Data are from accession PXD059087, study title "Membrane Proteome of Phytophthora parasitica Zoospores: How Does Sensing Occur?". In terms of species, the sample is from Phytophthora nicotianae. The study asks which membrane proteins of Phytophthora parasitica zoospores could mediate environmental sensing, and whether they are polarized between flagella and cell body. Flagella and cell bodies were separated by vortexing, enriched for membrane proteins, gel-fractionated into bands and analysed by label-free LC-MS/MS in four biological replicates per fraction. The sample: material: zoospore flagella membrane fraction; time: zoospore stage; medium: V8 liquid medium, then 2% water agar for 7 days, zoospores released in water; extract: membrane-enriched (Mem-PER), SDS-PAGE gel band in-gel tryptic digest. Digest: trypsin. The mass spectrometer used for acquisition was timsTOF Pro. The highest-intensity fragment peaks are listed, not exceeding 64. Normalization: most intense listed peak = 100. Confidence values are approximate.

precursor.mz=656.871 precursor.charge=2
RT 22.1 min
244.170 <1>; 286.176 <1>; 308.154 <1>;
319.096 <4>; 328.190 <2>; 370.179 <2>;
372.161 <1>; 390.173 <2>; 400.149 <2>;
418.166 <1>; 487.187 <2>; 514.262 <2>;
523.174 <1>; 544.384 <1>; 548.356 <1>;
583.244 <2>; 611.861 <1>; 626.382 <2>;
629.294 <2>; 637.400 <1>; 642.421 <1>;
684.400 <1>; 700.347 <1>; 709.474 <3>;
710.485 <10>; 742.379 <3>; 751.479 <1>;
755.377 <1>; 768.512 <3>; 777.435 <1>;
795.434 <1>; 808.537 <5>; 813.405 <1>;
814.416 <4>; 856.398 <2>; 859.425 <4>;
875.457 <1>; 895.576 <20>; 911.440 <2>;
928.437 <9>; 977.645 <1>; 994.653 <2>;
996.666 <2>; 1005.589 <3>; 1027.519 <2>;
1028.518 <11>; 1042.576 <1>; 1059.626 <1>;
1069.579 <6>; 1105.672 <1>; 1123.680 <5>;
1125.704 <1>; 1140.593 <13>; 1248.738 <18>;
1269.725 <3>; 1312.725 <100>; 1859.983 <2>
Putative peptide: [+42.0106]-M[+15.9949]EVSVVRPIPK (very strong, 99%)
Modified residues: acetylation on the N-terminus and oxidation on M1 | Backbone bonds with an ion: 7 of 10 | Observed mass: 1311.727 Da
Peaks accounted for: {"244.170": "y2", "286.176": "internal VSV", "319.096": "b2", "390.173": "a3", "400.149": "b3-H2O", "418.166": "b3", "487.187": "b4-H2O", "709.474": "y6", "795.434": "b7-CH4SO", "808.537": "y7", "859.425": "b7", "895.576": "y8", "994.653": "y9", "1069.579": "b9", "1105.672": "y10-H2O", "1123.680": "y10"}